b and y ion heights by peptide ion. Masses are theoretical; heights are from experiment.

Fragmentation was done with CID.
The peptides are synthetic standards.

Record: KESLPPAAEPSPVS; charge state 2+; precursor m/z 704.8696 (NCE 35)
258.145	11	b2
302.171	13	y3
345.177	1	b3
389.203	2	y4
458.261	54	b4
486.256	31	y5
555.314	6	b5
602.814	4	b12²⁺
615.298	17	y6
652.366	53	b6
686.336	15	y7
723.404	10	b7
757.373	2	y8
794.441	31	b8
854.425	11	y9
923.483	46	b9
951.478	100	y10
1020.536	2	b10
1064.562	2	y11
1107.568	22	b11
1151.594	1	y12

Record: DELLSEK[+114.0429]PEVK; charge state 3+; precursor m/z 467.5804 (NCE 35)
147.113	5	y1
236.642	4	y4²⁺
245.077	37	b2
246.181	21	y2
358.161	51	b3
375.224	8	y3
422.232	19	y6²⁺
471.245	5	b4
472.277	15	y4
513.759	10	b8²⁺
522.290	43	y8²⁺
558.277	23	b5
578.280	10	b9²⁺
578.832	100	y9²⁺
627.814	12	b10²⁺
643.354	82	y10²⁺
687.320	4	b6
714.414	5	y5
929.457	3	b7
930.489	5	y7

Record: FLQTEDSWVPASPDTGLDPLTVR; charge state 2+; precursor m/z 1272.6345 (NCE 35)
585.372	12	y5
619.309	1	b5
700.399	3	y6
734.336	2	b6
870.504	2	y8
971.552	6	y9
1007.447	4	b8
1078.529	2	y20²⁺
1086.579	1	y10
1106.515	23	b9
1183.632	16	y11
1341.701	1	y13
1361.637	4	b12
1438.754	100	y14
1537.822	10	y15
1810.933	1	y17
1959.897	1	b18

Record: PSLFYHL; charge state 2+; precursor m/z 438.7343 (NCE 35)
132.102	2	y1
185.092	24	b2
269.161	14	y2
298.176	8	b3
346.692	2	y5²⁺
373.187	100	b6²⁺
390.208	1	y6²⁺
432.224	16	y3
445.245	2	b4
579.293	41	y4
608.308	14	b5
692.377	61	y5
745.367	11	b6
779.409	43	y6

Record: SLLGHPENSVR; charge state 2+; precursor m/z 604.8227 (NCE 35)
201.123	2	b2
351.182	2	y6²⁺
419.712	12	y7²⁺
448.223	9	y8²⁺
475.262	5	y4
504.765	31	y9²⁺
508.288	29	b5
561.307	2	y10²⁺
701.358	100	y6
734.383	2	b7
838.417	8	y7
895.438	17	y8
1008.522	4	y9
1034.526	2	b10

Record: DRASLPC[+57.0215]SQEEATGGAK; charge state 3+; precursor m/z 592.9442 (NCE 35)
217.124	5	y5²⁺
218.150	2	y2
272.135	20	b2
275.171	7	y3
317.164	2	y7²⁺
320.674	7	b6²⁺
332.193	12	y4
343.172	2	b3
381.685	29	y8²⁺
400.690	15	b7²⁺
430.204	10	b4
433.241	20	y5
444.206	15	b8²⁺
445.714	7	y9²⁺
489.230	17	y10²⁺
504.278	24	y6
508.235	37	b9²⁺
543.289	100	b5
569.246	15	y11²⁺
572.756	78	b10²⁺
617.772	68	y12²⁺
633.320	63	y7
637.278	44	b11²⁺
640.341	7	b6
672.796	32	b12²⁺
674.314	22	y13²⁺
717.830	12	y14²⁺
723.320	34	b13²⁺
751.831	44	b14²⁺
753.349	22	y15²⁺
762.363	54	y8
780.341	17	b15²⁺
800.372	17	b7
815.860	39	b16²⁺
831.399	5	y16²⁺
887.404	7	b8
890.421	7	y9
977.453	12	y10
1015.463	15	b9

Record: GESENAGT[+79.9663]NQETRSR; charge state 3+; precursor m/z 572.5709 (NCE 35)
187.071	5	b2
274.103	1	b3
324.675	1	y5²⁺
403.146	2	b4
445.726	5	y7²⁺
517.189	2	b5
519.300	1	y4
536.233	4	y8²⁺
564.743	14	y9²⁺
588.226	2	b6
600.262	13	y10²⁺
657.283	28	y11²⁺
721.805	6	y12²⁺
727.781	2	b13²⁺
765.321	100	y13²⁺

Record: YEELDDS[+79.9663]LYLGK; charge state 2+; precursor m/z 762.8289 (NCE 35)
293.113	75	b2
317.218	48	y3
380.686	6	y6²⁺
422.156	53	b3
438.199	8	y7²⁺
480.282	56	y4
495.713	10	y8²⁺
535.240	45	b4
552.255	22	y9²⁺
593.366	22	y5
616.776	43	y10²⁺
650.267	80	b5
681.297	31	y11²⁺
765.294	3	b6
875.391	42	y7
932.292	10	b7
990.418	100	y8
1045.376	7	b8
1103.502	63	y9
1208.439	14	b9
1232.545	53	y10
1321.524	12	b10
1361.587	3	y11
1378.545	14	b11